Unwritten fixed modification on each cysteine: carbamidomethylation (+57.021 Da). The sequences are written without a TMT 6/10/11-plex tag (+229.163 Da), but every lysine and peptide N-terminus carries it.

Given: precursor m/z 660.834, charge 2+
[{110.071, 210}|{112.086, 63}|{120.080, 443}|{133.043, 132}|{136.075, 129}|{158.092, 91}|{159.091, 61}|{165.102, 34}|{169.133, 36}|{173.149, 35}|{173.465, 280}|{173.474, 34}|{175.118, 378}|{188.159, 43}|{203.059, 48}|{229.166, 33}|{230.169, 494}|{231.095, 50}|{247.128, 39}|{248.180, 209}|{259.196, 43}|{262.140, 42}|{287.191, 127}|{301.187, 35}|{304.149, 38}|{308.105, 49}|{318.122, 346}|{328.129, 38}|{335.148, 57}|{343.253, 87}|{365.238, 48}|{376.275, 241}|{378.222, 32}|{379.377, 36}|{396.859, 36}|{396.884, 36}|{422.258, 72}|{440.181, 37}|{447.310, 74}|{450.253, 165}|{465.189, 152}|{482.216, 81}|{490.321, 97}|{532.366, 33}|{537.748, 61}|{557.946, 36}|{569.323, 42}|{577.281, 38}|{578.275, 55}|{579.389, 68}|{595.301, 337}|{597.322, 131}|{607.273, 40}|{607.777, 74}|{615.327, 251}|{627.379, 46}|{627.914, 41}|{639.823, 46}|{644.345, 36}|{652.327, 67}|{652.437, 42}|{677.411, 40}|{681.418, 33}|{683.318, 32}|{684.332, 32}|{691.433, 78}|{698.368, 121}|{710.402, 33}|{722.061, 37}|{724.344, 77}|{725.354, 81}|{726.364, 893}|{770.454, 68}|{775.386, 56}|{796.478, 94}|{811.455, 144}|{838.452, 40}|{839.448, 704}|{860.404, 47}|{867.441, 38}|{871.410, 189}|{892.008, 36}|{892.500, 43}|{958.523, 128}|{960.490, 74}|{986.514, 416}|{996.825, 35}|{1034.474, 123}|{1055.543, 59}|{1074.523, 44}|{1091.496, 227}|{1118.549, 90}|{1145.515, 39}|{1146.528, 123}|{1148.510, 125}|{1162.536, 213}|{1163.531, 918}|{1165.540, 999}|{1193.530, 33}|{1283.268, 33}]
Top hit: GYFELFCR, confident
Chemical formula: C59[13C]4H90N13[15N]O15S
Bond coverage: 7 of 7
Protein: Exocyst complex component Sec8 (CTHT_0061930, G0SE01)
Neutral mass: 1319.653 Da
Specificity: one end was not made by the enzyme
Explained peaks: 175.118 is y1 | 335.148 is y2 | 482.216 is y3 | 595.301 is y4 | 724.344 is y5 | 871.410 is y6 | 1034.474 is y7 | 287.191 is b1 | 450.253 is b2 | 597.322 is b3 | 726.364 is b4 | 839.448 is b5 | 986.514 is b6 | 158.092 is y1-NH3 | 318.122 is y2-NH3 | 465.189 is y3-NH3 | 578.275 is y4-NH3 | 259.196 is a1 | 422.258 is a2 | 569.323 is a3 | 698.368 is a4 | 811.455 is a5 | 958.523 is a6 | 308.105 is int(FC) | 440.181 is int(YFE) | 112.086 is imm. R-NH3 | 120.080 is imm. F | 133.043 is imm. C(cam) | 136.075 is imm. Y | 230.169 is cleaved tag

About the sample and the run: The sample under study is from Thermochaetoides thermophila. Sample conditions: strain: CGMCC 3.17990; material: mycelium; medium: CCM medium; time: 3 days growth; temperature: 30, 50 and 55 °C mixed in one TMT set; fraction: 3. Protease: trypsin. Which instrument and fragmentation? Q Exactive Plus and HCD.